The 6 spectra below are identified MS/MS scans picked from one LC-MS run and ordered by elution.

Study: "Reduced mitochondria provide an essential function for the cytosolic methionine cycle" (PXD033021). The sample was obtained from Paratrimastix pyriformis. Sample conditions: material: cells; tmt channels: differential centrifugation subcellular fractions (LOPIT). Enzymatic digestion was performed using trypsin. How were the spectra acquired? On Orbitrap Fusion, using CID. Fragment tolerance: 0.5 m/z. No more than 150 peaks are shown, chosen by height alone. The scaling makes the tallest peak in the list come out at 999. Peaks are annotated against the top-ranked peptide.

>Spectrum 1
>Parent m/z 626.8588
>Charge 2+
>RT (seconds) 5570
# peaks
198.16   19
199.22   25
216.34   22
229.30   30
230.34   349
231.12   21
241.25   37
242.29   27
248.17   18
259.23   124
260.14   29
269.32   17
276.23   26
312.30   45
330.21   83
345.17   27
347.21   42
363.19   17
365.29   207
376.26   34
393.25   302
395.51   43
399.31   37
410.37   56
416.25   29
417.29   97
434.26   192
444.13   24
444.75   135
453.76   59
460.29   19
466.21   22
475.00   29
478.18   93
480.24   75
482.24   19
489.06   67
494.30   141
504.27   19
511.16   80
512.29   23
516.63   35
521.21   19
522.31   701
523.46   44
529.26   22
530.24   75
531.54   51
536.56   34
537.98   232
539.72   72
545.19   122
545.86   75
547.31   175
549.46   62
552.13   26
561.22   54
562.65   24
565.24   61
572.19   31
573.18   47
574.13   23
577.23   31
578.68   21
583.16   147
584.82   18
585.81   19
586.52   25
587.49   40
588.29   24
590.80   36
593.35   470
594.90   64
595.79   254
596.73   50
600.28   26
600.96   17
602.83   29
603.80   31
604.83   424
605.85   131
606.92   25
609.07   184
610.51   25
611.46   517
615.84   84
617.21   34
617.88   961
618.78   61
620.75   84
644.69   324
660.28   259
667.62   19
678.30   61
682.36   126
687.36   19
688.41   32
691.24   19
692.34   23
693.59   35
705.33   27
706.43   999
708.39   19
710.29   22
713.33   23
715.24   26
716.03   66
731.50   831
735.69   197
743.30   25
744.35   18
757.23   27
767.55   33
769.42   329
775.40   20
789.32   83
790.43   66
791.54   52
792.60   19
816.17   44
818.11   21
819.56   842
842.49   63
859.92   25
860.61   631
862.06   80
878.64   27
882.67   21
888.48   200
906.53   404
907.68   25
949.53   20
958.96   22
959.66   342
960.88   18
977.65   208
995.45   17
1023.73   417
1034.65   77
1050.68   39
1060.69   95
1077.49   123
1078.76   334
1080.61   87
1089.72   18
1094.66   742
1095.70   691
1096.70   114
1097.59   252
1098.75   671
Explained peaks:
- y2, 276.23
- y3, 347.21
- y4, 434.26
- y5, 547.31
- y7, 731.50
- y8, 860.61
- b1, 393.25
- b2, 522.31
- b3, 593.35
- b4, 706.43
- b5, 819.56
- b6, 906.53
- b7, 977.65
- b8, 1078.76
- y2-NH3, 259.23
- y3-NH3, 330.21
- y4-H2O, 416.25
- y4-NH3, 417.29
- y8-H2O, 842.49
- b4-H2O, 688.41
- b6-H2O, 888.48
- b8-H2O, 1060.69
- a1, 365.29
- a2, 494.30
- precursor-H2O^2, 617.88
- b2 iso1, 523.46
- b6 iso1, 907.68
Matches:
1. (+229.16)-YEALLSATR (high, 99%)
From protein: Uncharacterized protein (PAPYR_6508, A0ABQ8UHC5) | Residues: 294-302 | Taxon: Paratrimastix pyriformis

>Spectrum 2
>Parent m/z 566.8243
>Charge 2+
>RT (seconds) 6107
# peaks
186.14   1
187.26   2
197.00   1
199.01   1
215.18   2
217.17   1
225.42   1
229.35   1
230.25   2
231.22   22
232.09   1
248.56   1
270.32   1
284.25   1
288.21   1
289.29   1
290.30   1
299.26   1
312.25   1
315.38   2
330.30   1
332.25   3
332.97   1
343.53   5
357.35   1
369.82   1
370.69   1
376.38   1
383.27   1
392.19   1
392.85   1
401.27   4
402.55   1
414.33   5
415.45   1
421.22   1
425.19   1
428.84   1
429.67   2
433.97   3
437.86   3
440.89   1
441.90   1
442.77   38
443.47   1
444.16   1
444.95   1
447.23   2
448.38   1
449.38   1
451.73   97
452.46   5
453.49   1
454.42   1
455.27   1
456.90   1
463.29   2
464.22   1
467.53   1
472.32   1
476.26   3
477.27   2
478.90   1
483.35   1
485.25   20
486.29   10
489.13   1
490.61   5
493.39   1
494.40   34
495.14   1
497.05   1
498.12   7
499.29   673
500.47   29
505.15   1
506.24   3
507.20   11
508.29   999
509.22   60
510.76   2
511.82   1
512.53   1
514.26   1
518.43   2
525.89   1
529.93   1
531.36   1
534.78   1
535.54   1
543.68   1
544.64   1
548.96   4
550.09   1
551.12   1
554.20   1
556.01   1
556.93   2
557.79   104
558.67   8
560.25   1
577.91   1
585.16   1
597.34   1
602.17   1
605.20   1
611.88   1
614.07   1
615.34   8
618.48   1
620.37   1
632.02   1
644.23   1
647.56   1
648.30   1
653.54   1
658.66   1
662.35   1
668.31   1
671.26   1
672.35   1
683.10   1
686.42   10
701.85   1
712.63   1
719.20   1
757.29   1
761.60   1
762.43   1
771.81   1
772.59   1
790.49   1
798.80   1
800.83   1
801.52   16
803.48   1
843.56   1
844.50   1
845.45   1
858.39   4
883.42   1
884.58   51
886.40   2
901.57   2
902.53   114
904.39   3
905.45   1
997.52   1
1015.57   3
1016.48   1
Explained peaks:
- y2, 231.22
- b7, 902.53
- b7-H2O, 884.58
- precursor-H2O^2, 557.79
Matches:
1. (+229.16)-IASNADTIV (fairly high, 90%)
From protein: 60S ribosomal protein L23 (PAPYR_3987, A0ABQ8UN69) | Residues: 514-522 | Taxon: Paratrimastix pyriformis

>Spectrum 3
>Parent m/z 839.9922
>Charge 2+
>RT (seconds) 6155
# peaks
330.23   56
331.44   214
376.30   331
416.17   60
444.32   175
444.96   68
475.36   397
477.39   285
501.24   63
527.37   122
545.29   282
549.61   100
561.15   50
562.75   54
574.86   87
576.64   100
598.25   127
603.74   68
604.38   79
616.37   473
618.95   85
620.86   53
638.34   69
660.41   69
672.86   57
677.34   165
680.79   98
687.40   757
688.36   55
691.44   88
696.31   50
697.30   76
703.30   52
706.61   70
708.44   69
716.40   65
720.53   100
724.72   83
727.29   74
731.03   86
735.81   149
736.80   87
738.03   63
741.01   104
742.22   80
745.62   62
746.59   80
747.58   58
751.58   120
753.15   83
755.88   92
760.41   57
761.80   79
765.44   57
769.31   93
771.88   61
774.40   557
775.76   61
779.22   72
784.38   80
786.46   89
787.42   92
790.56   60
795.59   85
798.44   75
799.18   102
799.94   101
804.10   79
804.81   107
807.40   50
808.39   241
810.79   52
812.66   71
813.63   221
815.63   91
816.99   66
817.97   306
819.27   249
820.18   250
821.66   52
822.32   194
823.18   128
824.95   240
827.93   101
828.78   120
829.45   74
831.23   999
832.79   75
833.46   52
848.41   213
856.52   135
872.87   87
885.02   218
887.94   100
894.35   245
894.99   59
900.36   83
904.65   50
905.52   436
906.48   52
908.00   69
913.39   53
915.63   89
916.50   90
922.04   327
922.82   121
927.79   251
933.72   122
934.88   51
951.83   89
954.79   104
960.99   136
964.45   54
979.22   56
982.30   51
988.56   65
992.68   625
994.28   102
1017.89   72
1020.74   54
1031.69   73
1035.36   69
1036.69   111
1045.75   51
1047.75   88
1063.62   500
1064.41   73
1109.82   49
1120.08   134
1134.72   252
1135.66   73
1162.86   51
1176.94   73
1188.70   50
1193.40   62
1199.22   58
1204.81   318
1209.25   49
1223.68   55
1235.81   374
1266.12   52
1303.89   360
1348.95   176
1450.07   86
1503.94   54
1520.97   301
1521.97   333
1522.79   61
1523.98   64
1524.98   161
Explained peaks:
- y1, 376.30
- y2, 475.36
- y3, 604.38
- y4, 751.58
- y5, 848.41
- y6, 905.52
- y7, 992.68
- y8, 1063.62
- y9, 1134.72
- y10, 1235.81
- y11, 1348.95
- b1, 331.44
- b2, 444.32
- b3, 545.29
- b4, 616.37
- b5, 687.40
- b6, 774.40
- b10, 1204.81
- b11, 1303.89
- b3-H2O, 527.37
- b4-H2O, 598.25
- b7-H2O, 813.63
- precursor-H2O^2, 831.23
- b5 iso1, 688.36
- y6 iso1, 906.48
- y9 iso1, 1135.66
Matches:
1. (+229.16)-TLTAASGPFEVK(+229.16) (high, 99%)
From protein: Uncharacterized protein (PAPYR_1508, A0ABQ8URS9) | Residues: 189-200 | Taxon: Paratrimastix pyriformis

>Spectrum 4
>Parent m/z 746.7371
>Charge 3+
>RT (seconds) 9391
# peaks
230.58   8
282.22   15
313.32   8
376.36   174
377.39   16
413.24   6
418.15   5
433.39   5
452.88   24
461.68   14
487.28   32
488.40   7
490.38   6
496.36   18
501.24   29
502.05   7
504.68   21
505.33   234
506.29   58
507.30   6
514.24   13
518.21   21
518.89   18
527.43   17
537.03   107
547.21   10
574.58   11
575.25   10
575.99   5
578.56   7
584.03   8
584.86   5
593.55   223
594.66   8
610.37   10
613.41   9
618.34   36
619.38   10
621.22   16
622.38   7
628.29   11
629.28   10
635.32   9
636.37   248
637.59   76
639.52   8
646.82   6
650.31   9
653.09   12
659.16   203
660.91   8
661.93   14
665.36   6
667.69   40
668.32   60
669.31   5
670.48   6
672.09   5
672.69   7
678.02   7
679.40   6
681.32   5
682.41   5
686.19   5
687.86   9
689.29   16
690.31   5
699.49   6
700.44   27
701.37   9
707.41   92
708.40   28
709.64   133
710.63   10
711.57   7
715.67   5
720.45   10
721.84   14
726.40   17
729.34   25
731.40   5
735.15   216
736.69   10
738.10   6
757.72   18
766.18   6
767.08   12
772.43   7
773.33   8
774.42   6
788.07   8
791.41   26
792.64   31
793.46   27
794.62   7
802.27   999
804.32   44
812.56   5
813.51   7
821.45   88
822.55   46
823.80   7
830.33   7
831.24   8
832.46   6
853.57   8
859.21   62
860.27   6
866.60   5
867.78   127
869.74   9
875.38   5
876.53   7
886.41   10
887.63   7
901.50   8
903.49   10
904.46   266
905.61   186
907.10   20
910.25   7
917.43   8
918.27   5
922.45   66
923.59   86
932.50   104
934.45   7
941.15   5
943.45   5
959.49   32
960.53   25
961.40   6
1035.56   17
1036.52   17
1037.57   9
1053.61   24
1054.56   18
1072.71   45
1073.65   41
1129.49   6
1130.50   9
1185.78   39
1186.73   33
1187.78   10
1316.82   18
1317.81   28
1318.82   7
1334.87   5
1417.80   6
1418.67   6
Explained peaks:
- y1, 376.36
- y2, 505.33
- y3, 636.37
- y4, 707.41
- y5, 821.45
- y6, 922.45
- y7, 1053.61
- y10^2, 668.32
- b5, 791.41
- b6, 904.46
- b8, 1072.71
- b8^2, 537.03
- b9, 1185.78
- b9^2, 593.55
- b11^2, 709.64
- b13^2, 802.27
- b14^2, 867.78
- y2-H2O, 487.28
- y3-H2O, 618.34
- y5-NH3, 804.32
- b11-H2O^2, 700.44
- y1 iso1, 377.39
- y2-H2O iso1, 488.40
- y3-H2O iso1, 619.38
- y4 iso1, 708.40
- y5 iso1, 822.55
- b6 iso1, 905.61
- y7 iso1, 1054.56
- b9 iso1, 1186.73
Matches:
1. (+229.16)-FEDIGLPALMTNAMEK(+229.16) (high, 99%)
From protein: Cullin 1 (PAPYR_2292, A0ABQ8UQZ9) | Residues: 566-581 | Taxon: Paratrimastix pyriformis

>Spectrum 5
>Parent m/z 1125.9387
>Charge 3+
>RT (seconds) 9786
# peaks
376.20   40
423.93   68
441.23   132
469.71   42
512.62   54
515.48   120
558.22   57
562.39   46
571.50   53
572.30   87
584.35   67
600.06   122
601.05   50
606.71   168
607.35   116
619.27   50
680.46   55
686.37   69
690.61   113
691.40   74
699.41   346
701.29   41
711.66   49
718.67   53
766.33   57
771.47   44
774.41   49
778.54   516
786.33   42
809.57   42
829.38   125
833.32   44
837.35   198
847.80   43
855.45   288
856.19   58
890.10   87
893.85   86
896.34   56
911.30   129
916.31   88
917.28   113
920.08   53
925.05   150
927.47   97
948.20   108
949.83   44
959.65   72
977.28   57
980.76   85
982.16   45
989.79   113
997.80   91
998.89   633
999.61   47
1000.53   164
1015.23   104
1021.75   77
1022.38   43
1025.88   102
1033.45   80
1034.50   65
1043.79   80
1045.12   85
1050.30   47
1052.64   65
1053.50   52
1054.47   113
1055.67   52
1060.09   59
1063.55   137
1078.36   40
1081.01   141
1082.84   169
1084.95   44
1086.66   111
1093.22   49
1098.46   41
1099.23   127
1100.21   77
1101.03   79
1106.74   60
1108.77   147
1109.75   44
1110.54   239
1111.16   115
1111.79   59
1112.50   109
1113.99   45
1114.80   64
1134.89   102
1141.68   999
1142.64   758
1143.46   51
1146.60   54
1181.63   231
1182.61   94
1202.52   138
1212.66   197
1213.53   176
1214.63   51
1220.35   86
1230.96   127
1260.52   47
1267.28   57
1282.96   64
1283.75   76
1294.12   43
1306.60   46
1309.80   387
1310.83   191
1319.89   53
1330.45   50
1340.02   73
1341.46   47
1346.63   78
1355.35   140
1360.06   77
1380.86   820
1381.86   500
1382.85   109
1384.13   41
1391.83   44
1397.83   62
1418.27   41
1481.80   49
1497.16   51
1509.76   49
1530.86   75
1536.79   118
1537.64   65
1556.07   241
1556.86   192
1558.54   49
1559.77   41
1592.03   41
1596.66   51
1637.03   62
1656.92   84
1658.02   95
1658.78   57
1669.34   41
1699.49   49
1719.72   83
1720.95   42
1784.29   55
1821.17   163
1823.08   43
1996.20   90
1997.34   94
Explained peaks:
- y1, 376.20
- y3, 686.37
- y8, 1141.68
- y9, 1212.66
- y12, 1556.07
- y13, 1656.92
- y13^2, 829.38
- y14^2, 893.85
- y16, 1996.20
- y16^2, 998.89
- b4, 699.41
- b8, 1110.54
- b9, 1181.63
- b10, 1309.80
- b11, 1380.86
- b15, 1821.17
- b15^2, 911.30
- b16^2, 959.65
- b18^2, 1082.84
- b22^2, 1230.96
- y16-H2O^2, 989.79
- a3, 572.30
- y12^2 or b5-H2O, 778.54
- y8 iso1, 1142.64
- b9 iso1, 1182.61
- y9 iso1, 1213.53
- b10 iso1, 1310.83
- b11 iso1, 1381.86
- y13 iso1, 1658.02
- y16 iso1, 1997.34
Matches:
1. (+229.16)-QIEVPAGWAQAPLETPVFAPGATEYFK(+229.16) (high, 99%)
From protein: Pyruvate:ferredoxin oxidoreductase (PAPYR_12211, A0ABQ8U3W5) | Residues: 1330-1356 | Taxon: Paratrimastix pyriformis

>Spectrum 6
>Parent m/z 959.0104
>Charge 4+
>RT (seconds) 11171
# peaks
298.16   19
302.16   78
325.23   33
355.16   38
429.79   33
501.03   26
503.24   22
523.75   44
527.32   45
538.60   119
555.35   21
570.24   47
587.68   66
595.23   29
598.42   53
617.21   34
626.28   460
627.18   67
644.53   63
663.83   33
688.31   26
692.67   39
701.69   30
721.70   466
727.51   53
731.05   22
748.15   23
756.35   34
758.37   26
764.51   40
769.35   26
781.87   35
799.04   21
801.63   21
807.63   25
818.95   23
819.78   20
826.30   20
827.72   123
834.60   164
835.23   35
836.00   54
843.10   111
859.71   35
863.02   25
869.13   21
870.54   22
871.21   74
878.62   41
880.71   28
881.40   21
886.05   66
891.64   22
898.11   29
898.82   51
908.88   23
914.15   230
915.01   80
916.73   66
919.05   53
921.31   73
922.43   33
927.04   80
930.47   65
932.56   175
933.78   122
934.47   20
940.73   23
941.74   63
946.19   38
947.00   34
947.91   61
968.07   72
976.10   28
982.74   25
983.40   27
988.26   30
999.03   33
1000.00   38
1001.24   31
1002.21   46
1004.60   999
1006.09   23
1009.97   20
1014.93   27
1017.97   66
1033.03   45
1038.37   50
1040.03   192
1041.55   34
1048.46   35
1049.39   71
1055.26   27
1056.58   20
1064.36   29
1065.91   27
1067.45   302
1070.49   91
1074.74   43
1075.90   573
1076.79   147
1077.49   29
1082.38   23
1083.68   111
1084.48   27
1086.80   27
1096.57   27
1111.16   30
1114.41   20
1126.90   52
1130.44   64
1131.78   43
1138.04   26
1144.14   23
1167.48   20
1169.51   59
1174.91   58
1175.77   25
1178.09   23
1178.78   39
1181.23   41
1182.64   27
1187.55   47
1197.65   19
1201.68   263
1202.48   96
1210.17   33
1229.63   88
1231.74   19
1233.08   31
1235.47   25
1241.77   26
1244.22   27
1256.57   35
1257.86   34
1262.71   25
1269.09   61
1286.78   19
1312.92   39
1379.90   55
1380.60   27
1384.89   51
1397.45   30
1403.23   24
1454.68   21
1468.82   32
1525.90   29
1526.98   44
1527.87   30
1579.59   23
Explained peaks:
- y4, 721.70
- y5, 834.60
- y8^2, 538.60
- y20^2, 1040.03
- b2, 302.16
- b4, 527.32
- b5, 626.28
- b15^2, 843.10
- b17^2, 914.15
- a11, 1229.63
- b5 iso1, 627.18
Matches:
1. (+42.01)-MQPQVPQFGAMPQMAAAPVAAPVAGAVVPGSLPTFK(+229.16) (fairly high, 90%)
From protein: GTP-binding nuclear protein (PAPYR_169, A0ABQ8UYU6) | Residues: 1-36 | Taxon: Paratrimastix pyriformis